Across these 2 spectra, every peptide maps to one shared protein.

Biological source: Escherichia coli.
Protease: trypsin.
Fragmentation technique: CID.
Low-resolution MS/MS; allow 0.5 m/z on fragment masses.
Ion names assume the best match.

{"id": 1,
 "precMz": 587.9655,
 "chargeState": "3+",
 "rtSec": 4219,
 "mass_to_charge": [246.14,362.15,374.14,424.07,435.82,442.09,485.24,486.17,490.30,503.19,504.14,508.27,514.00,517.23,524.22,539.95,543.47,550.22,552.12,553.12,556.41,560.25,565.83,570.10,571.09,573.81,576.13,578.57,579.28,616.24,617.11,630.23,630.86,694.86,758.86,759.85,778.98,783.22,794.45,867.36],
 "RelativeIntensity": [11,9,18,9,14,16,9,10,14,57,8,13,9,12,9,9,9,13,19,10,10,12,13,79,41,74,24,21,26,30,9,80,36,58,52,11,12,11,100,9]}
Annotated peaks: 246.14: y2 +AR, 374.14: y3 +Q, 503.19: y4 +E, 616.24: y5 +L, 490.30: y8²⁺ +SM(+31.99)L, 539.95: y9²⁺ +V, 783.22: b7, 435.82: b8²⁺ +S, 517.23: b9²⁺ +M(+31.99), 573.81: b10²⁺ +L, 630.23: b11²⁺ +L, 694.86: b12²⁺ +E, 758.86: b13²⁺ +Q, 794.45: b14²⁺ +A, 485.24: y4-H2O, 486.17: y4-NH3, 508.27: b9-H2O²⁺, 504.14: y4 13C, 617.11: y5 13C
Top hit: RPETEAVSM(+31.99)LLEQAR
Match probability: 90%

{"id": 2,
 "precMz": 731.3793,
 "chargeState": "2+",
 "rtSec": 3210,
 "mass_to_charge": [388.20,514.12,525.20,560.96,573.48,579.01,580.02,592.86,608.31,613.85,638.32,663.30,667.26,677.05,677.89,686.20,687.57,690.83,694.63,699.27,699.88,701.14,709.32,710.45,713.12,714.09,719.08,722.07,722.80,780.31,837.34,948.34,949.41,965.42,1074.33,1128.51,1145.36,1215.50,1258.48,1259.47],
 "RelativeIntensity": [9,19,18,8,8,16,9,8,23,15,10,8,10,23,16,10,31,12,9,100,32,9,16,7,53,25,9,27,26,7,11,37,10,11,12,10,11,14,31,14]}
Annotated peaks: 388.20: y4, 525.20: y5 +H, 638.32: y6 +I, 709.32: y7 +A, 837.34: y8 +Q, 965.42: y9 +Q, 1128.51: y10 +Y, 1215.50: y11 +S, 608.31: y11²⁺, 1074.33: b9, 1145.36: b10 +A, 1258.48: b11 +I, 722.07: precursor-H2O²⁺, 710.45: y7 13C, 1259.47: b11 13C
Top hit: M(+15.99)VSYQQAIHAIGK
Match probability: 99%

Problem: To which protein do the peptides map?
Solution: Bifunctional protein PutA (putA, P09546).

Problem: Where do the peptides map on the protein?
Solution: RPETEAVSMLLEQAR (101-115), MVSYQQAIHAIGK (301-313).

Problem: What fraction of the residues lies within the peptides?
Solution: 28 of 1320 residues, which is 2%.